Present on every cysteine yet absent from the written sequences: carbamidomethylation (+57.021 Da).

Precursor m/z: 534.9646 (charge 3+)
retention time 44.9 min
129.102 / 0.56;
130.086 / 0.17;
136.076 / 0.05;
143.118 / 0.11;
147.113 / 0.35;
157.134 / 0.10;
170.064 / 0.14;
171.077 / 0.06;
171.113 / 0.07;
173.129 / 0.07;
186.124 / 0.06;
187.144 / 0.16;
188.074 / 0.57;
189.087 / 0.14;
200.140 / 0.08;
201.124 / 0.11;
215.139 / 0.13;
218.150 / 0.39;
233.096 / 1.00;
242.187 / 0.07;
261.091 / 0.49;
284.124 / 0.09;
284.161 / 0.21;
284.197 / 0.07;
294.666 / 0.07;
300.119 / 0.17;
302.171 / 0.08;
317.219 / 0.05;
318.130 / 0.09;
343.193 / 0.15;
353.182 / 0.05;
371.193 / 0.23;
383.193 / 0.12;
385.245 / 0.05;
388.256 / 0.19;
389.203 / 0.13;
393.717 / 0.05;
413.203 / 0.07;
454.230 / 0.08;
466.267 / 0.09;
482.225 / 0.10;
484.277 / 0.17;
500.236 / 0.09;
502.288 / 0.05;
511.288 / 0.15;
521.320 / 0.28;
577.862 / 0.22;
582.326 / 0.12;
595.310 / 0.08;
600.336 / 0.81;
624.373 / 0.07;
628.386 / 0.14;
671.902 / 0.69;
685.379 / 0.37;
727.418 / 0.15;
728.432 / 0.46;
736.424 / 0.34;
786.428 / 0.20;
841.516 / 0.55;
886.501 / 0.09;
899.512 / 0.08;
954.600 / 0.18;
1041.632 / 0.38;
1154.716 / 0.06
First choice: MESTLSIIKPDAVAK (confidence 0.99)
Chemical formula: C70H123N17O23S | Calculated monoisotopic mass: 1601.8698 Da | Mass error: +1.3 ppm | Share of listed intensity explained: 74% | Cleavages seen: 13 of 14 | Species: Sulfurospirillum multivorans
Matched peaks: 147.113 y1, 218.150 y2, 317.219 y3, 388.256 y4, 600.336 y6, 728.432 y7, 841.516 y8, 954.600 y9, 1041.632 y10, 521.320 y10++, 1154.716 y11, 577.862 y11++, 628.386 y12++, 671.902 y13++, 736.424 y14++, 261.091 b2, 129.102 y1-H2O, 130.086 y1-NH3, 200.140 y2-H2O, 201.124 y2-NH3, 582.326 y6-H2O, 727.418 y14-H2O++, 233.096 a2, 143.118 internal AV-CO, 171.077 internal ST-H2O, 171.113 internal AV, 187.144 internal TL-CO, 189.087 internal ST, 215.139 internal TL, 242.187 internal IK, 284.124 internal PDA, 284.161 internal STL-H2O, 300.119 internal EST-H2O, 302.171 internal STL, 318.130 internal EST, 383.193 internal PDAV, 389.203 internal STLS, 454.230 internal PDAVA

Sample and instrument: The study's record names Sulfurospirillum multivorans and Sulfurospirillum cavolei NBRC 109482. Sample conditions: material: cells; extract: crude extract, short SDS gel cleanup. Peptides were generated by digestion with trypsin. Recorded with HCD fragmentation (instrument: Orbitrap Fusion).